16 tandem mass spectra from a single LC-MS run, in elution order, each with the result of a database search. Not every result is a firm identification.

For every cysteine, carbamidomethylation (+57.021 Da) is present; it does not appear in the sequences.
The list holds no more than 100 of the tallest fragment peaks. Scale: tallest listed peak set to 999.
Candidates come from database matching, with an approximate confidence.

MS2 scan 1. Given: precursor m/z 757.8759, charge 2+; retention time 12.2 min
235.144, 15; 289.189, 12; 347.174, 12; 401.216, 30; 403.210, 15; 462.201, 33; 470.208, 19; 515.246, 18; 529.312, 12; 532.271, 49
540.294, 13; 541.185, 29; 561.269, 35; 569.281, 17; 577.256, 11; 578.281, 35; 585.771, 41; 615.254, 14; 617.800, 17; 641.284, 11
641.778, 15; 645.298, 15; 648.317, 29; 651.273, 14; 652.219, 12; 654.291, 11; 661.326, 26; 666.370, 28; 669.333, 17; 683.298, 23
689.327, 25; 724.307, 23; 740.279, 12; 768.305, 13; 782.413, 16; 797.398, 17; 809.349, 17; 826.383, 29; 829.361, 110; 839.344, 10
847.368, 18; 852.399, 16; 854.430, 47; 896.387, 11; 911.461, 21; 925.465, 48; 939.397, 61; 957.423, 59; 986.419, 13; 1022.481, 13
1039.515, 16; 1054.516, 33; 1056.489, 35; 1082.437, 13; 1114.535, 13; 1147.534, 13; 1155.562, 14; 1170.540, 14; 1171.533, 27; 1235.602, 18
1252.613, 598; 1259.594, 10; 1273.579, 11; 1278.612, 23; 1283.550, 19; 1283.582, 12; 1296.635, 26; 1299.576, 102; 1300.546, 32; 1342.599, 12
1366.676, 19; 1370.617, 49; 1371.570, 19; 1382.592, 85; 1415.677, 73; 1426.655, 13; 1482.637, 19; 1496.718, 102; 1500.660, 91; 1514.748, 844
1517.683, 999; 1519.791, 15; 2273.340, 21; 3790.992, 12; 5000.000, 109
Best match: VYPTEAGMHKPER (confident)
Order taken from the database: P11-R13
Assigned peaks: 401.22 = y3; 529.31 = y4; 666.37 = y5; 797.40 = y6; 854.43 = y7; 925.47 = y8; 1054.52 = y9; 1155.56 = y10; 578.28 = y10^2+; 1252.61 = y11; 1415.68 = y12; 661.33 = b6; 1114.54 = b10; 569.28 = y10-H2O^2+; 1235.60 = y11-NH3; 617.80 = y11-H2O^2+; 235.14 = a2; 1514.75 = prec

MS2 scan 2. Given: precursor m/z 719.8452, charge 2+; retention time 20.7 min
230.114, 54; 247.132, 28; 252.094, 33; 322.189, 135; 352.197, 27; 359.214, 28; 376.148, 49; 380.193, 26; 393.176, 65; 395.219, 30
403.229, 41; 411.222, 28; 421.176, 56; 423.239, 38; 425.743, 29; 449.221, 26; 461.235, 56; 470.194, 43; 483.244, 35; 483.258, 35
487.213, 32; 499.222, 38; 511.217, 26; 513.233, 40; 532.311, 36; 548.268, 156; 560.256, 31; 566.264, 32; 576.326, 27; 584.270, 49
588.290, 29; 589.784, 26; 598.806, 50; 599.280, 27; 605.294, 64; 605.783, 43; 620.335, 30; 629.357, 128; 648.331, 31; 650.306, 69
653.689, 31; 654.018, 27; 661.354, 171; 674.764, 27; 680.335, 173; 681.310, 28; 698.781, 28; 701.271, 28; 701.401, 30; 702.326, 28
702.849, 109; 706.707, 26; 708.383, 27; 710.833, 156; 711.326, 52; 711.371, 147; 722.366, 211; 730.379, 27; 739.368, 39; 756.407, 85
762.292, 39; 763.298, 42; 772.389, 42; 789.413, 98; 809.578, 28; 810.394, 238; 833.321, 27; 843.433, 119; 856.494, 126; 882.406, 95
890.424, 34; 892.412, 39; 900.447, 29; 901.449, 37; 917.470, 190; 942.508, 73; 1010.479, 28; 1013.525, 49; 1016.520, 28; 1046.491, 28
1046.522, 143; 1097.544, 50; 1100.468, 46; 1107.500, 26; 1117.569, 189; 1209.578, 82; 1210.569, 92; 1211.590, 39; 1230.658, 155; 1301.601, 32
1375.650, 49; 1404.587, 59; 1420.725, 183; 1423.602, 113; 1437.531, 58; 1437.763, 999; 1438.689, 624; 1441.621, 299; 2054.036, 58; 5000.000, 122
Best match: TQYEQQLSEANK (confident)
Order taken from the database: T1-Q2, A10-K12
Assigned peaks: 461.24 = y4; 548.27 = y5; 661.35 = y6; 789.41 = y7; 917.47 = y8; 1046.52 = y9; 1209.58 = y10; 605.29 = y10^2+; 230.11 = b2; 393.18 = b3; 1107.50 = b9; 772.39 = y7-NH3; 900.45 = y8-NH3; 376.15 = b3-NH3; 710.83 = prec-H2O^2+; 711.33 = prec-NH3^2+; 1438.69 = prec

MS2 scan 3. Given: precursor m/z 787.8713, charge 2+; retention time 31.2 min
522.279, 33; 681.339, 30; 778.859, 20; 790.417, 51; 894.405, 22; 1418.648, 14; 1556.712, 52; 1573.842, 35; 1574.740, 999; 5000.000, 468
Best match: RHIDQEDFMEVR (probable)
Order taken from the database: H2-D4, Q5-D7, F8-R12
Assigned peaks: 681.34 = y5; 1418.65 = y11; 522.28 = b4; 894.41 = b7; 778.86 = prec-H2O^2+; 1574.74 = prec

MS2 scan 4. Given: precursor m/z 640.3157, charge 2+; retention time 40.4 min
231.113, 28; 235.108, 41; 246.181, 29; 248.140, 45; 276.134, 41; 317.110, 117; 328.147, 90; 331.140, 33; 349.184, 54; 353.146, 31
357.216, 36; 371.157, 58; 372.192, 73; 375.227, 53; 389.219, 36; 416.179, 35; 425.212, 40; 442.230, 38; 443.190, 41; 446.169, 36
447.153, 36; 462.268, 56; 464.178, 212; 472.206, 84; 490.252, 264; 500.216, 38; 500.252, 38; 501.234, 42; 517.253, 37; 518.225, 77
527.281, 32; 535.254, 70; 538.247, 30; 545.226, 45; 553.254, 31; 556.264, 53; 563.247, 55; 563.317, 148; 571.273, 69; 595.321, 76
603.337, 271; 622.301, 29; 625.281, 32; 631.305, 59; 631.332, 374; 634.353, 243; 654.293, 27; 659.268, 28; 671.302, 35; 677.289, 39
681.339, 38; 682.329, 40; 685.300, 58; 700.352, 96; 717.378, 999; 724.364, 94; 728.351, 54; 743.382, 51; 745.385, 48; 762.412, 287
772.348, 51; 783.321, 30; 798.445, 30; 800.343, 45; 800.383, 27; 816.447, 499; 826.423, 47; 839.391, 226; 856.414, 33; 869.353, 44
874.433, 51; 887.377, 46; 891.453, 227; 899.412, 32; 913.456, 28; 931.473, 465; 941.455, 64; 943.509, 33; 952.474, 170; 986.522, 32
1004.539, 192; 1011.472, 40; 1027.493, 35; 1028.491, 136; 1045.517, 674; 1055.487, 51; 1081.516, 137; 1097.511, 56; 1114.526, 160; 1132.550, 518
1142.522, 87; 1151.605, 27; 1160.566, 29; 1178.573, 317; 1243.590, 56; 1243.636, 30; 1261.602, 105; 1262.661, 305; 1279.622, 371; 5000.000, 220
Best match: TPEIDEGLYSR (probable)
Order taken from the database: G7-L8, Y9-R11
Assigned peaks: 425.21 = y3; 595.32 = y5; 724.36 = y6; 839.39 = y7; 952.47 = y8; 1081.52 = y9; 1178.57 = y10; 328.15 = b3; 556.26 = b5; 685.30 = b6; 1160.57 = y10-H2O; 538.25 = b5-H2O; 631.31 = prec-H2O^2+; 1279.62 = prec
Probably mixed in: QFLEQATLSSR, 2+, precursor 640.34. Ions: 276.13 = b2; 349.18 = y3; 389.22 = b3; 462.27 = y4; 563.32 = y5; 634.35 = y6; 762.41 = y7; 891.45 = y8; 1004.54 = y9; 1151.61 = y10

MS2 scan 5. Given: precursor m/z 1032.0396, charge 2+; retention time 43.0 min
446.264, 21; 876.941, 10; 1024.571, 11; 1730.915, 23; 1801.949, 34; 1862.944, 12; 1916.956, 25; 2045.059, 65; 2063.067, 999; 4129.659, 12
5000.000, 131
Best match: ISLVGTGCNHQTLVHLADK (probable)
Order taken from the database: I1-S2, L3-H10, Q11-H15
Assigned peaks: 446.26 = y4; 1024.57 = y9; 1862.94 = y17; 1730.92 = b16; 1801.95 = b17; 1916.96 = b18; 2063.07 = prec

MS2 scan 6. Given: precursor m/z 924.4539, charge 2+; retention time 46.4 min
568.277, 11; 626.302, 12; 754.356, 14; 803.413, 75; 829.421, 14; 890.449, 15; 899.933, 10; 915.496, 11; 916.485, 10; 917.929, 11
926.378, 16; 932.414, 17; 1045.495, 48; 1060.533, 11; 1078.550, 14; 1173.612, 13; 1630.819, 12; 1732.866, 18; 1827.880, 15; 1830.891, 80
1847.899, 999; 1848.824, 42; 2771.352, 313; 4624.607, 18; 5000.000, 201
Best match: DTSKGADAWIPVTQACK (probable)
Order taken from the database: T2-D7, A8-W9, P11-K17
Assigned peaks: 803.41 = y7; 916.49 = y8; 1173.61 = y10; 1732.87 = y16; 932.41 = b9; 1045.50 = b10; 1847.90 = prec

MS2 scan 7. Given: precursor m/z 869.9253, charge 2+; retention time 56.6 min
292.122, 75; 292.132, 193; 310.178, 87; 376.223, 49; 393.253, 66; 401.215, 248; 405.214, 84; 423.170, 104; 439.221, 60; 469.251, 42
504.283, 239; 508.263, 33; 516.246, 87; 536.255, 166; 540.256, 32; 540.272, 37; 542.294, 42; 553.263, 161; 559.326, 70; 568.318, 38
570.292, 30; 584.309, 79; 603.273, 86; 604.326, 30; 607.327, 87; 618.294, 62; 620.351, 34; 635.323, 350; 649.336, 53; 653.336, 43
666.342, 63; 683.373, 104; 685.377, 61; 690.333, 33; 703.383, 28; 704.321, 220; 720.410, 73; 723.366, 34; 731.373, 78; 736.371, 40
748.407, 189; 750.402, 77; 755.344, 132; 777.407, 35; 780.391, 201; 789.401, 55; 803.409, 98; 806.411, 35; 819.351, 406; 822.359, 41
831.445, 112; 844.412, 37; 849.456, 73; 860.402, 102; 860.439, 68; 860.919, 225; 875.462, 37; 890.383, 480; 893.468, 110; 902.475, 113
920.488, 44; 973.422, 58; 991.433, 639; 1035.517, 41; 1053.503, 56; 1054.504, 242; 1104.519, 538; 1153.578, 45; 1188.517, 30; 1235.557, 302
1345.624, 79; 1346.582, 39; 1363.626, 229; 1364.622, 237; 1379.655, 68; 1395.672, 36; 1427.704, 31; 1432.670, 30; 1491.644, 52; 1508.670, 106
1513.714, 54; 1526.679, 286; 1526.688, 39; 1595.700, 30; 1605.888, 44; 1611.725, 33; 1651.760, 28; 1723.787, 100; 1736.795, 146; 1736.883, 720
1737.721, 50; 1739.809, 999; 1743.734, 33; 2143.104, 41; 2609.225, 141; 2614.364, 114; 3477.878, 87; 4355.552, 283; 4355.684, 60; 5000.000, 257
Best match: VLYQMLTADTSDPER (confident)
Order taken from the database: V1-L2, P13-R15
Assigned peaks: 401.22 = y3; 516.25 = y4; 603.27 = y5; 704.32 = y6; 819.35 = y7; 890.38 = y8; 991.43 = y9; 1104.52 = y10; 1235.56 = y11; 1363.63 = y12; 1526.68 = y13; 376.22 = b3; 504.28 = b4; 635.32 = b5; 748.41 = b6; 849.46 = b7; 920.49 = b8; 1035.52 = b9; 973.42 = y9-H2O; 1346.58 = y12-NH3; 1508.67 = y13-H2O; 731.37 = b6-NH3; 831.45 = b7-H2O; 902.48 = b8-H2O; 607.33 = a5; 720.41 = a6; 860.92 = prec-H2O^2+; 292.13 = int. YQ; 405.21 = int. LYQ; 423.17 = int. YQM; 536.26 = int. LYQM; 1364.62 = y12 isotope

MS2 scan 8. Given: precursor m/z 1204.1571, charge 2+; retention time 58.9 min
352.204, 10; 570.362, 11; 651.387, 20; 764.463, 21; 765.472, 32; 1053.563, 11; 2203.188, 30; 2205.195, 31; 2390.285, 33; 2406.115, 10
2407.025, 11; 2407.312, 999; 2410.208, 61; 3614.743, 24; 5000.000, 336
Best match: TLHVSLIPNPSHLEANNPVAVGK (possible)
Assigned peaks: 570.36 = y6; 352.20 = b3; 651.39 = b6; 764.46 = b7; 2407.31 = prec

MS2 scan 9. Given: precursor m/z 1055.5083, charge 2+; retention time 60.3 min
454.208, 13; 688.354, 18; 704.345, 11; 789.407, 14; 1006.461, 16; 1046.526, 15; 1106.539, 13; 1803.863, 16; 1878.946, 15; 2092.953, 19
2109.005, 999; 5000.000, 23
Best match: KMLEAMTMAVHEGNIFCK (possible)
Assigned peaks: 454.21 = y3; 704.35 = b6; 1106.54 = b10; 1803.86 = b16

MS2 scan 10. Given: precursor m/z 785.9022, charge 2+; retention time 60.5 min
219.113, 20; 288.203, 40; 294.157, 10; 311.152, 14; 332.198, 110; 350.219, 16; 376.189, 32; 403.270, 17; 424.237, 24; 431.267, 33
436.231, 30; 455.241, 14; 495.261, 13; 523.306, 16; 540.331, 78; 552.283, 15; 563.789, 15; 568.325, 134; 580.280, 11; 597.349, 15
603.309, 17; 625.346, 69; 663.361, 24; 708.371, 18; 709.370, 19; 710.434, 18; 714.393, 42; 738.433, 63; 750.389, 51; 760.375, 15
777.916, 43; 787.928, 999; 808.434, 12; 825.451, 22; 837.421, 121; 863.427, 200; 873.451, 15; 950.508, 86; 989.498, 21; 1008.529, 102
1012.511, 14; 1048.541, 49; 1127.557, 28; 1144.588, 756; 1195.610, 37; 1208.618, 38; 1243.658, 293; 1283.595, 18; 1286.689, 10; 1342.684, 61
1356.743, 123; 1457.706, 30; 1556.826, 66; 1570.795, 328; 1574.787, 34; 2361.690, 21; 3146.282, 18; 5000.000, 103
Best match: LDFFGKPYEADLR (probable)
Order taken from the database: P7-Y8, E9-D11, L12-R13
Assigned peaks: 288.20 = y2; 603.31 = y5; 863.43 = y7; 1048.54 = y9; 1195.61 = y10; 1342.68 = y11; 1457.71 = y12; 376.19 = b3; 580.28 = b5; 708.37 = b6; 1283.60 = b11; 552.28 = a5; 1570.80 = prec

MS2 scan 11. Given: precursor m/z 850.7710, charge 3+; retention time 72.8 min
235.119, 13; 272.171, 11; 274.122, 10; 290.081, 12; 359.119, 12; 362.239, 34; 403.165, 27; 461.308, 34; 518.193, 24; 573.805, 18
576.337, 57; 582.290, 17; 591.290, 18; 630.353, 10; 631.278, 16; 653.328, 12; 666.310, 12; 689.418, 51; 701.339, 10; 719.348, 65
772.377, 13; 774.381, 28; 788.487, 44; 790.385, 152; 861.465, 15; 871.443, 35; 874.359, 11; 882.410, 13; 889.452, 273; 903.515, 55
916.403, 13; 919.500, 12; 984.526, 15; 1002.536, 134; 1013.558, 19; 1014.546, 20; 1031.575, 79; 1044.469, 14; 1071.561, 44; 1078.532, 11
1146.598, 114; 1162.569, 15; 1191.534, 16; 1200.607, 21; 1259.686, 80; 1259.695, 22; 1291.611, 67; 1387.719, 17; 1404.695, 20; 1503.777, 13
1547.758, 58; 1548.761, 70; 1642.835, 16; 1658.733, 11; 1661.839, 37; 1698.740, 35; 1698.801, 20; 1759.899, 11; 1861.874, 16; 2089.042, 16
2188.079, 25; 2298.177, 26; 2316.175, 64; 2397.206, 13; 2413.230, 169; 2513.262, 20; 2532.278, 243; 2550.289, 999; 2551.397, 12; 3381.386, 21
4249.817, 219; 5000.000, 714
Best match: HPQVEQAVLCEIDQDVIDVSKK (confident)
Order taken from the database: Q3-V4, S20-K22
Assigned peaks: 362.24 = y3; 461.31 = y4; 576.34 = y5; 689.42 = y6; 788.49 = y7; 903.52 = y8; 1031.58 = y9; 1146.60 = y10; 573.81 = y10^2+; 1259.69 = y11; 1548.76 = y13; 1661.84 = y14; 2089.04 = y18; 2316.18 = y20; 2413.23 = y21; 235.12 = b2; 591.29 = b5; 719.35 = b6; 790.39 = b7; 889.45 = b8; 1002.54 = b9; 1162.57 = b10; 1291.61 = b11; 1404.70 = b12; 1861.87 = b16; 1013.56 = y9-H2O; 1014.55 = y9-NH3; 2298.18 = y20-H2O; 701.34 = b6-H2O; 772.38 = b7-H2O; 871.44 = b8-H2O; 984.53 = b9-H2O; 2550.29 = prec; 274.12 = int. LC; 290.08 = int. CE; 359.12 = int. DQD; 403.17 = int. LCE; 518.19 = int. CEID; 582.29 = int. PQVEQ; 653.33 = int. PQVEQA

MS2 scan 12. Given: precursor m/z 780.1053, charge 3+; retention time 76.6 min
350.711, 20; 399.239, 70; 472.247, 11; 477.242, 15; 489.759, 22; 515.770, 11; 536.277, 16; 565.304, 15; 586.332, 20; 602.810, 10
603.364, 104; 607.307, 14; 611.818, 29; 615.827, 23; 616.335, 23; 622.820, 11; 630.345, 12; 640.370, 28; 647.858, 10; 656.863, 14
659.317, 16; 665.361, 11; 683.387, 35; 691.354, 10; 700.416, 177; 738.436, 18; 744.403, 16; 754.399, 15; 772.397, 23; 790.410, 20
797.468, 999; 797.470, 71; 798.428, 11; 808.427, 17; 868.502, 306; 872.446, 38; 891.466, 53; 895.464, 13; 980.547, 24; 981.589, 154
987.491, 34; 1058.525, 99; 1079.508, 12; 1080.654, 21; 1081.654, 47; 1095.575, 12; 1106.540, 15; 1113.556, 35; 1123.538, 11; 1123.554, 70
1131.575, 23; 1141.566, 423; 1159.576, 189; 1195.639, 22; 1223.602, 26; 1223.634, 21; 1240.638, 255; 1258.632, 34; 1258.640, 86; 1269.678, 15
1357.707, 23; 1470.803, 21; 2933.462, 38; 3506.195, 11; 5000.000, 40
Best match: YSTVAHLTNATVVIAPPPIFAR (confident)
Order taken from the database: Y1-H6, T8-N9, P18-R22
Assigned peaks: 603.36 = y5; 700.42 = y6; 350.71 = y6^2+; 797.47 = y7; 399.24 = y7^2+; 868.50 = y8; 981.59 = y9; 1080.65 = y10; 659.32 = b6; 772.40 = b7; 987.49 = b9; 1058.53 = b10; 1159.58 = b11; 1258.64 = b12; 1357.71 = b13; 1470.80 = b14; 586.33 = y5-NH3; 683.39 = y6-NH3; 754.40 = b7-H2O; 1141.57 = b11-H2O; 1240.64 = b12-H2O; 744.40 = a7; 1131.58 = a11

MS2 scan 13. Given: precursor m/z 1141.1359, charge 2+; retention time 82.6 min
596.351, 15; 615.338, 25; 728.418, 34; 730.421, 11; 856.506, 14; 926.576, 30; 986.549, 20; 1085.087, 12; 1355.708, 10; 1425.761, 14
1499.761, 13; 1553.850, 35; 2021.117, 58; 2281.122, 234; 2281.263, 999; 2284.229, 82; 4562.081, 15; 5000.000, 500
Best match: LFPAWIKPADSEPPPLLVYK (probable)
Order taken from the database: L1-F2, P3-W5, P8-E12, P13-V18, Y19-K20
Assigned peaks: 926.58 = y8; 1425.76 = y13; 1553.85 = y14; 2021.12 = y18; 615.34 = b5; 728.42 = b6; 856.51 = b7; 1355.71 = b12; 986.55 = b18^2+; 2281.26 = prec

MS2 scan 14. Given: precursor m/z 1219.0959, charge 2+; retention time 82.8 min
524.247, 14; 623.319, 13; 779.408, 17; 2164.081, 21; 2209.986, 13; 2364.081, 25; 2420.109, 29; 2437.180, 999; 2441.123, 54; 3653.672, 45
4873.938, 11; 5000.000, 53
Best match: TGDLHVGVYDLTDNIMYVANAR (possible)
Assigned peaks: 2164.08 = y19; 524.25 = b5; 623.32 = b6; 779.41 = b8; 2437.18 = prec

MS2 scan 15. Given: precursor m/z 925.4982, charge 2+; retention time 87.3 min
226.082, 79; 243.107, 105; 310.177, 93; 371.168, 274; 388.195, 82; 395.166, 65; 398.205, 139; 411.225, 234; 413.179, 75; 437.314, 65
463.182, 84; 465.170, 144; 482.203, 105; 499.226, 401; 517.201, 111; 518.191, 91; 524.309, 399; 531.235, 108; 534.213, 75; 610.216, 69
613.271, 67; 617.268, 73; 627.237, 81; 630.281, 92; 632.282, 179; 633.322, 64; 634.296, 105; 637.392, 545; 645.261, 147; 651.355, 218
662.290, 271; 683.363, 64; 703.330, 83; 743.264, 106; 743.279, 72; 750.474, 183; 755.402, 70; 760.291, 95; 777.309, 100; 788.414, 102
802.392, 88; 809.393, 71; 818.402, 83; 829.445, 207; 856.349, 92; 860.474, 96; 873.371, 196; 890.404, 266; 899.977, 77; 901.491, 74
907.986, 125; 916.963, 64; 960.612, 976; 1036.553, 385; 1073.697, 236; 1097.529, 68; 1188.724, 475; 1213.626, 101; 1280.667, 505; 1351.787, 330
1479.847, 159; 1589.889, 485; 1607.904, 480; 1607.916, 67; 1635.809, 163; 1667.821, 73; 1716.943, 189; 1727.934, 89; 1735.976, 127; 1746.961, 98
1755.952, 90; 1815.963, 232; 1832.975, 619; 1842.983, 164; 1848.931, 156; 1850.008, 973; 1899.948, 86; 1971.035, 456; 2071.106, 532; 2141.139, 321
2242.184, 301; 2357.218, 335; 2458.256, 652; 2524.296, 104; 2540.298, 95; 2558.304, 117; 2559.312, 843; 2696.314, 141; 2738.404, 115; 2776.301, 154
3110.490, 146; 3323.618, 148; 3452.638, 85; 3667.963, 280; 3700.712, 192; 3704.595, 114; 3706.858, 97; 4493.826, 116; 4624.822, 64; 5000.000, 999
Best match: NQQQYDLPLIILTYK (probable)
Order taken from the database: P8-L9, Y14-K15
Assigned peaks: 310.18 = y2; 411.23 = y3; 524.31 = y4; 637.39 = y5; 750.47 = y6; 960.61 = y8; 1073.70 = y9; 1188.72 = y10; 1351.79 = y11; 1479.85 = y12; 1607.90 = y13; 1735.98 = y14; 243.11 = b2; 371.17 = b3; 499.23 = b4; 662.29 = b5; 777.31 = b6; 890.40 = b7; 1213.63 = b10; 1589.89 = y13-H2O; 226.08 = b2-NH3; 482.20 = b4-NH3; 645.26 = b5-NH3; 760.29 = b6-NH3; 873.37 = b7-NH3; 634.30 = a5; 1850.01 = prec; 437.31 = int. LPLI

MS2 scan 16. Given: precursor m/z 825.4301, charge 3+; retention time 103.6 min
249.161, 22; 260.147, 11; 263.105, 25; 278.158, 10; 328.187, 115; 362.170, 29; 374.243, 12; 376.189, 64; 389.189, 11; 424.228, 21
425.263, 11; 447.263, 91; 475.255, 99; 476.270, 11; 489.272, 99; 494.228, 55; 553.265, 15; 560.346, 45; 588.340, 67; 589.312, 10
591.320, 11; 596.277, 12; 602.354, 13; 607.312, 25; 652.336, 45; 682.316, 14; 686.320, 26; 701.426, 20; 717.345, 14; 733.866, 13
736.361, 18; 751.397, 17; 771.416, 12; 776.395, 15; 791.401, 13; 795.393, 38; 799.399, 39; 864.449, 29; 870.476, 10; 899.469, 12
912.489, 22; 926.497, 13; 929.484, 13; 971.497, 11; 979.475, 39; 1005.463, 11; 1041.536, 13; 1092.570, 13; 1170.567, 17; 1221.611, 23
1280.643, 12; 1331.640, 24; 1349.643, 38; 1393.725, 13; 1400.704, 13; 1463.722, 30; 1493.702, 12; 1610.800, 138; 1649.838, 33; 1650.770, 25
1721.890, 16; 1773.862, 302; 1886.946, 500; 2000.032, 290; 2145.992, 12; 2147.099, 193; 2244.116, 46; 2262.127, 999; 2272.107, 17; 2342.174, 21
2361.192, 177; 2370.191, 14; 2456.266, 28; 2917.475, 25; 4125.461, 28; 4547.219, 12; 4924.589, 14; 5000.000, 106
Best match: LVDFIIYFLEEIDKEISEMK (confident)
Order taken from the database: L9-E10, S17-K20
Assigned peaks: 494.23 = y4; 607.31 = y5; 736.36 = y6; 864.45 = y7; 979.48 = y8; 1092.57 = y9; 1221.61 = y10; 1463.72 = y12; 1610.80 = y13; 1773.86 = y14; 1886.95 = y15; 2000.03 = y16; 2147.10 = y17; 2262.13 = y18; 2361.19 = y19; 328.19 = b3; 475.26 = b4; 588.34 = b5; 701.43 = b6; 389.19 = y3-H2O; 2244.12 = y18-H2O; 1721.89 = b14-NH3; 447.26 = a4; 560.35 = a5; 263.11 = int. DF; 362.17 = int. VDF; 374.24 = int. FII; 376.19 = int. DFI; 489.27 = int. DFII; 553.27 = int. YFLE

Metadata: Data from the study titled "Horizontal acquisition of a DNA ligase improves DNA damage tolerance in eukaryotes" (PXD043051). Sample origin: Adineta vaga. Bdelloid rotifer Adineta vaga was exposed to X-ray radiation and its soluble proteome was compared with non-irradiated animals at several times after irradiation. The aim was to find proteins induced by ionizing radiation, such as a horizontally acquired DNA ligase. Conditions of this sample: material: whole animal soluble protein extract. The enzyme used for digestion was trypsin. These spectra were measured on timsTOF Pro.